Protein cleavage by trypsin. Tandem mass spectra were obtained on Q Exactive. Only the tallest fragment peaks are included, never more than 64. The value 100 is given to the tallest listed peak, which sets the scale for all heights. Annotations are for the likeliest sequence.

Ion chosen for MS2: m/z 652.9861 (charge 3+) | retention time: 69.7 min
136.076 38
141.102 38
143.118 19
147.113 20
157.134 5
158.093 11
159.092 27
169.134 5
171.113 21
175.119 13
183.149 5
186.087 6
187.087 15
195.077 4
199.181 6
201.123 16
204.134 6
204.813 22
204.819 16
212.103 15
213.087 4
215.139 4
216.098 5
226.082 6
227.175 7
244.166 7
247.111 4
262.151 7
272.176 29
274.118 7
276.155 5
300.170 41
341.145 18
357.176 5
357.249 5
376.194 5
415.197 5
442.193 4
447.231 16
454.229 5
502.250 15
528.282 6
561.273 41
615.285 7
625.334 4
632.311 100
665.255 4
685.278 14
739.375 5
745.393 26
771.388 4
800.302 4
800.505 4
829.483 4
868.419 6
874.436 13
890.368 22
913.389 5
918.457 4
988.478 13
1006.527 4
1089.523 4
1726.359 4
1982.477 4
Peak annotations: 175.119 (y1+ +R), 262.151 (y2+ +S), 376.194 (y3+ +N), 447.231 (y4+ +A), 561.273 (y5+ +N), 632.311 (y6+ +A), 745.393 (y7+ +I), 874.436 (y8+ +E), 988.478 (y9+ +N), 1089.523 (y10+ +T), 300.170 (b2+ +IW), 528.282 (b4+ +LD), 625.334 (b5+ +P), 739.375 (b6+ +N), 868.419 (b7+ +E), 158.093 (y1-NH3+), 615.285 (y6-NH3+), 272.176 (a2+), 186.087 (internal-AN), 212.103 (internal-PN), 213.087 (internal-DP), 216.098 (internal-TN), 341.145 (internal-PNE), 357.176 (internal-NEI), 415.197 (internal-WLD), 442.193 (internal-PNET), 685.278 (internal-PNETNE), 159.092 (imm. W)
Sequence: IWLDPNETNEIANANSR - 99%
Mods: none
Error: +1.4 ppm
Share of listed intensity explained: 55%
Backbone bonds with an ion: 14 of 16
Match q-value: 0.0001
Neutral mass: 1955.936 Da
Order not shown by the fragments: I1-W2, L3-D4